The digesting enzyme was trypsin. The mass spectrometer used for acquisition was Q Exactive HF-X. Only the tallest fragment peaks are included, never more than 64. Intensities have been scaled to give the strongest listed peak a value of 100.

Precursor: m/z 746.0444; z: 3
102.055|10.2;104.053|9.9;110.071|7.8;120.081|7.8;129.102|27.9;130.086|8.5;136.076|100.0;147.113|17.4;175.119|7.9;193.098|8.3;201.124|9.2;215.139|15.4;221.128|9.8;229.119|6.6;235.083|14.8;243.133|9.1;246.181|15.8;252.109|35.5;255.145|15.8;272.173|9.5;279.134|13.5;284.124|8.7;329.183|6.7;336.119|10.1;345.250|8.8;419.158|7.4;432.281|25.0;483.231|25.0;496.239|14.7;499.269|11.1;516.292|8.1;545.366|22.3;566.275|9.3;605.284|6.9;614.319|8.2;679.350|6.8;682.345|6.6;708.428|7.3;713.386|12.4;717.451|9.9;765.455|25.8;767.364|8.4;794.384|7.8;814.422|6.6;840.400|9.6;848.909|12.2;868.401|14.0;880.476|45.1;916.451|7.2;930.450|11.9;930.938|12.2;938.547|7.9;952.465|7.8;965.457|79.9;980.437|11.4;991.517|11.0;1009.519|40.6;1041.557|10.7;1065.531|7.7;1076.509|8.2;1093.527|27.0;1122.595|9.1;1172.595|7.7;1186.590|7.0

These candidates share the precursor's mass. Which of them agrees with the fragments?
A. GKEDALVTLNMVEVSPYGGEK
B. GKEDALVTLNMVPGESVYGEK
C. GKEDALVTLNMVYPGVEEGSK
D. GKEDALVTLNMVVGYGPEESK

Answer: B, GKEDALVTLNMVPGESVYGEK. Per candidate, the matched b and y ions number 9 for A, 12 for B, 8 for C and 8 for D.

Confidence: very high, 99%
Assignments: y1 at 147.113 | y4 at 496.239 | y6 at 682.345 | y8 at 868.401 | y9 at 965.457 | y9²⁺ at 483.231 | b6 at 614.319 | b7 at 713.386 | b8 at 814.422 | b10 at 1041.557 | b11 at 1172.595 | b18²⁺ at 952.465 | y1-H2O at 129.102 | y1-NH3 at 130.086 | int. PGE at 284.124 | int. TLN at 329.183 | imm E at 102.055 | imm M at 104.053 | imm Y at 136.076